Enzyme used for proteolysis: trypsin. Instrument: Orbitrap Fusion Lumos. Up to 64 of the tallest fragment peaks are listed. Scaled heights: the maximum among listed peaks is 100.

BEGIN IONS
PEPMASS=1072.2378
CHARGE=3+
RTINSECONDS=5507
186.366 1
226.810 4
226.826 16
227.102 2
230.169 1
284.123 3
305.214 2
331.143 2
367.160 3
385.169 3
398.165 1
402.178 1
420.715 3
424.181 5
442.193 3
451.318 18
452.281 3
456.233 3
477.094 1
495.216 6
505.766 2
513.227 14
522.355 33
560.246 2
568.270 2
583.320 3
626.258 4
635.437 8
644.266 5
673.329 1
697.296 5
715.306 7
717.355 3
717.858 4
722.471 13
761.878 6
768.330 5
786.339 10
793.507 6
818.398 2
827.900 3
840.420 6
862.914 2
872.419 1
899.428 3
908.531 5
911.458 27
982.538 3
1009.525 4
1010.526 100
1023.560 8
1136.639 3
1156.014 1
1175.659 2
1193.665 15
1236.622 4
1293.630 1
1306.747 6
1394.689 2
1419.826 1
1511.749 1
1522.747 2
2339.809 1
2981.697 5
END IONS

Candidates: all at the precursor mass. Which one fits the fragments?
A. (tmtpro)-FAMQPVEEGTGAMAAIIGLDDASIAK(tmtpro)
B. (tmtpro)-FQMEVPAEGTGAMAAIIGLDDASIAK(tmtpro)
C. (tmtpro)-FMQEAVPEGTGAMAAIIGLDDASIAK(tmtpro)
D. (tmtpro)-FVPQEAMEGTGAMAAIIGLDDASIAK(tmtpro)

C
Compare the matched b and y ions: 16 for A, 17 for B, 20 for C and 16 for D.

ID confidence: high, 99%
Annotation: 451.318 [y1 +K(tmtpro)], 522.355 [y2 +A], 635.437 [y3 +I], 722.471 [y4 +S], 793.507 [y5 +A], 908.531 [y6 +D], 1023.560 [y7 +D], 1136.639 [y8 +L], 1193.665 [y9 +G], 1306.747 [y10 +I], 1419.826 [y11 +I], 452.281 [b1 +(tmtpro)-F], 583.320 [b2 +M], 840.420 [b4 +QE], 911.458 [b5 +A], 1010.526 [b6 +V], 1236.622 [b8 +PE], 1293.630 [b9 +G], 1394.689 [b10 +T], 1522.747 [b12 +GA], 1175.659 [y9-H2O], 227.102 [int. PE], 284.123 [int. PEG], 331.143 [int. GAMA], 385.169 [int. PEGT], 442.193 [int. PEGTG], 513.227 [int. PEGTGA], 305.214 [intact tag]